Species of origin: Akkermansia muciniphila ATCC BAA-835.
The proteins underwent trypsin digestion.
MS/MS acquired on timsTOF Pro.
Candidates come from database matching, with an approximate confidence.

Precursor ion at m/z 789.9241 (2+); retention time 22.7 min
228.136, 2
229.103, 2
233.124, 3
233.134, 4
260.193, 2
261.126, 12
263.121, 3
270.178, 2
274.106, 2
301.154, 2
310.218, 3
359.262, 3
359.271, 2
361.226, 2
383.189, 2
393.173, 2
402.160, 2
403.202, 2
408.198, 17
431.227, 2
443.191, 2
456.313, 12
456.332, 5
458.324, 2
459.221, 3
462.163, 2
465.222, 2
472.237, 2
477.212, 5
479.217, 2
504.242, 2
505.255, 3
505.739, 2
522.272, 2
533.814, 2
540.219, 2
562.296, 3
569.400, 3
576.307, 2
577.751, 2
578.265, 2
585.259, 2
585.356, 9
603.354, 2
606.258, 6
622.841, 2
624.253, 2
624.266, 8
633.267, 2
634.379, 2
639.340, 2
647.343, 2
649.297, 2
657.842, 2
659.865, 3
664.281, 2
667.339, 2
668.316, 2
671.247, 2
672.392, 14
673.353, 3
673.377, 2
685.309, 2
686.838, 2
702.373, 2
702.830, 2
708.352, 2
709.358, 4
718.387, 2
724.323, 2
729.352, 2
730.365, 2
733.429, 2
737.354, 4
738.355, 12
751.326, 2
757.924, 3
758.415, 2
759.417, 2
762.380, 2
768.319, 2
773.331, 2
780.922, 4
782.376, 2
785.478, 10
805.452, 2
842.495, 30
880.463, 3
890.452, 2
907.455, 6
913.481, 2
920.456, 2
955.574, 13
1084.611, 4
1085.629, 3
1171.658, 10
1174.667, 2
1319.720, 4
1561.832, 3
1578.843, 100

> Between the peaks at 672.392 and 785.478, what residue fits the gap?
The peaks are 113.086 apart, matching leucine or isoleucine (L/I) with residue mass 113.084.

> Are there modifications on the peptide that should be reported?
Yes. Reportable: oxidation on M1.

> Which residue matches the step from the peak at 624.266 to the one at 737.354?
Peak-to-peak difference 113.088; matches leucine or isoleucine (L/I), residue mass 113.084.

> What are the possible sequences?
#1 M(ox)LFSELGLSEPVLK	0.99

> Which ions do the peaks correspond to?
[(233.134, "a2"), (260.193, "y2"), (261.126, "b2"), (359.262, "y3"), (408.198, "b3"), (431.227, "b4-CH4SO"), (456.313, "y4"), (477.212, "b4-H2O"), (533.814, "y10-H2O^2"), (585.356, "y5"), (606.258, "b5-H2O"), (624.266, "b5"), (659.865, "y12^2"), (672.392, "y6"), (673.353, "b6-CH4SO"), (709.358, "a6"), (737.354, "b6"), (757.924, "parent-CH4SO^2"), (780.922, "parent-H2O^2"), (785.478, "y7"), (842.495, "y8"), (907.455, "b8"), (955.574, "y9"), (1084.611, "y10"), (1171.658, "y11"), (1578.843, "parent")]

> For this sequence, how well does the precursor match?
The m/z should be 789.9260 in theory, so the error is -2.4 ppm.

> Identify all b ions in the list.
b2, b3, b5, b6 and b8.

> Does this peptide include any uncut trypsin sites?
The peptide contains none.